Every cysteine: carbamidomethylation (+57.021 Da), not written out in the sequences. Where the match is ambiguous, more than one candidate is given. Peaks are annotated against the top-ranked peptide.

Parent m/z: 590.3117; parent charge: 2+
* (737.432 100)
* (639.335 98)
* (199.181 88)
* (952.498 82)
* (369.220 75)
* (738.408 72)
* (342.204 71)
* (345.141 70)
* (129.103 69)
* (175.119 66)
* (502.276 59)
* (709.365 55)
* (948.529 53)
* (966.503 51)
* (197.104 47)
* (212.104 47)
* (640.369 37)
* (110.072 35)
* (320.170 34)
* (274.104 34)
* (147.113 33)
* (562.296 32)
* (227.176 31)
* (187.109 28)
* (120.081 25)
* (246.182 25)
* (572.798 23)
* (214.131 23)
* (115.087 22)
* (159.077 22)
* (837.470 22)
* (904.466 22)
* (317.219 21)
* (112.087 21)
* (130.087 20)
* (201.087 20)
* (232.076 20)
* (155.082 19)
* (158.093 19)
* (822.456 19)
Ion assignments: 175.119 = y1 +R; 562.296 = y5; 709.365 = y6 +F; 822.456 = y7 +I; 966.503 = y9 +GS; 214.131 = b2 +GR; 904.466 = b9; 158.093 = y1-NH3; 197.104 = b2-NH3; 112.087 = immonium R-NH3; 120.081 = immonium F
Top candidate: GRGSIFTANTR (confidence 99%)
Molecular formula: C49H82N18O16; Error: -5.7 ppm; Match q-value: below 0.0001; From protein: 60S ribosomal protein L2 (NCU00413, Q7RVQ9); Location: 11-21; Organism: Neurospora crassa; Precursor neutral mass: 1178.609 Da

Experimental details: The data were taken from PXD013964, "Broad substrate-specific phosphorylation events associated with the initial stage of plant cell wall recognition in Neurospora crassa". Taxon: Neurospora crassa. The sample: strain: FGSC 2489; genotype: wild type; medium: Vogel's salts, pre-grown on 2% sucrose; treatment: D-xylose; dose: 2 mM; time: 2 minute. Proteins were cut into peptides with trypsin. Tandem mass spectra were obtained on Q Exactive.